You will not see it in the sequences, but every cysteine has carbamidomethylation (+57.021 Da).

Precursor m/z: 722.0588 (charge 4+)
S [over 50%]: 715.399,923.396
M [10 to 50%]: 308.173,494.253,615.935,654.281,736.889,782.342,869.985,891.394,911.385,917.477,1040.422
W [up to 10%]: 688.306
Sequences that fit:
  HAVWCQEEPMNQGAWYSSQHHM(ox)R	80%
  HAVWCQEEPM(ox)NQGAWYSSQHHMR	10%
The site of the modification is ambiguous.
From protein: 2-oxoglutarate dehydrogenase E1 component (sucA, Q88FA9); Residues: 876-898; Taxon: Pseudomonas putida; Observed mass: 2884.206 Da
What each peak is, assuming the first: {"y15++": 923.396, "b5": 654.281, "y15+++": 615.935, "b8": 1040.422, "b4": 494.253, "b7": 911.385, "b6": 782.342, "b3": 308.173, "y11++": 688.306}

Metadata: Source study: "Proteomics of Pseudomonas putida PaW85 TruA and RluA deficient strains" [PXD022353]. Material from Pseudomonas putida KT2440 was analysed. Sample conditions: strain: PaW85 (KT2440 isogenic); material: whole cells; genotype: truA deletion; medium: M9 glucose + casamino acids; time: mid-log phase. The protein sample was treated with trypsin for digestion. Tandem mass spectra were obtained on LTQ Orbitrap XL.